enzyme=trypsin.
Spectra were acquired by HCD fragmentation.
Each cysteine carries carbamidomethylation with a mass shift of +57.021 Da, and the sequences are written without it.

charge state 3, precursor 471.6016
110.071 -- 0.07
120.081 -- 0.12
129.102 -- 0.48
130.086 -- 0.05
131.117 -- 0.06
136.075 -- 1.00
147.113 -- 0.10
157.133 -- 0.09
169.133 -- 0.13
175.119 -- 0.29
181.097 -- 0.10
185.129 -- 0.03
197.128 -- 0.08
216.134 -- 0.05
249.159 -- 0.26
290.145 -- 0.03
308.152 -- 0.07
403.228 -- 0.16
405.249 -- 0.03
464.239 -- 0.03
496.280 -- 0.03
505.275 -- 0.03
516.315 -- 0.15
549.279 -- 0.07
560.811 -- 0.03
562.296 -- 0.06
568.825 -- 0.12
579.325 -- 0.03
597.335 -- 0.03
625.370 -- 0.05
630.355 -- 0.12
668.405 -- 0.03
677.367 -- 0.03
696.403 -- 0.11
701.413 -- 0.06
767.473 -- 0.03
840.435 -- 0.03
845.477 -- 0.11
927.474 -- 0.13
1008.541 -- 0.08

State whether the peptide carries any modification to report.
No, none.

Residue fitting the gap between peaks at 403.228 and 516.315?
The separation is 113.087, consistent with leucine or isoleucine (L/I) at residue mass 113.084.

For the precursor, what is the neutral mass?
With 1.00728 as the proton mass, (m/z − 1.00728) × 3 = 1411.783 Da.

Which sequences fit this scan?
YLKYSKNILDR, confident, 99%

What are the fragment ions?
- 136.075: Y immonium
- 175.119: y(1)
- 216.134: internal-SK
- 249.159: a(2)
- 290.145: y(2)
- 403.228: y(3)
- 405.249: b(3)
- 516.315: y(4)
- 568.825: y(9)(2+)
- 625.370: y(10)(2+)
- 630.355: y(5)
- 845.477: y(7)
- 1008.541: y(8)